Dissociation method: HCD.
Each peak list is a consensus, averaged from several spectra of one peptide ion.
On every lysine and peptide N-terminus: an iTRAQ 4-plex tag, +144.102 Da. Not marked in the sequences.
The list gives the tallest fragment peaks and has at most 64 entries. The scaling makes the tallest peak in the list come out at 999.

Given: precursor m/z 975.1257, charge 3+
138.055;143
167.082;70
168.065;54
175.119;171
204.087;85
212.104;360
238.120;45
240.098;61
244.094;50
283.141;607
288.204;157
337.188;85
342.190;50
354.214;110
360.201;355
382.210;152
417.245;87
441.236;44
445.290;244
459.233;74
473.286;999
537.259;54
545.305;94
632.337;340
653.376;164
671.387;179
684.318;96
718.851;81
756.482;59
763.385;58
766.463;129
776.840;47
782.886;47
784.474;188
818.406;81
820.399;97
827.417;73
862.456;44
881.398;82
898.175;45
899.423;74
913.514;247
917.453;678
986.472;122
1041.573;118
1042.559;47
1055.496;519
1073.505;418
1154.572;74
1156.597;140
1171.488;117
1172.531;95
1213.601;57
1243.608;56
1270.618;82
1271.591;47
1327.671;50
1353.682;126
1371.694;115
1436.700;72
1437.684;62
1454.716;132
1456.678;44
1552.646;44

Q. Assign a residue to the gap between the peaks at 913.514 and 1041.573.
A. Measured gap 128.059 versus residue mass 128.059: a match to glutamine (Q).

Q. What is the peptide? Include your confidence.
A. SQLPTLEQDGGTPNAVSS[Phospho]PGMSQELR
P(correct): 98%
Alternative assignments: none found

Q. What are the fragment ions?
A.
175.119,y_1
212.104,int(PN)
244.094,int(QD)
283.141,int(PNA)
288.204,y_2
342.190,b_2-H2O
360.201,b_2
382.210,int(PNAV)
417.245,y_3
441.236,int(PTLE)
445.290,a_3
459.233,y_8^2+
473.286,b_3
537.259,y_10-H3PO4^2+
545.305,y_4
632.337,y_5
653.376,b_5-H2O
671.387,b_5
684.318,int(PTLEQD)
756.482,a_6
763.385,y_6
766.463,b_6-H2O
776.840,y_14^2+
784.474,b_6
820.399,y_7
913.514,b_7
917.453,y_8
986.472,y_9-H3PO4
1041.573,b_8
1042.559,b_8 M+1
1073.505,y_10-H3PO4
1156.597,b_9
1171.488,y_10
1243.608,y_12-H3PO4
1353.682,b_12-H2O
1371.694,b_12
1454.716,y_14-H3PO4

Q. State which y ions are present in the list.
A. y1, y2, y3, y4, y5, y6, y7, y8, y10 and y14.

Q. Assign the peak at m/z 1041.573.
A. The ion at m/z 1041.573 is b_8, corresponding to the first 8 residues (SQLPTLEQ), charge 1+.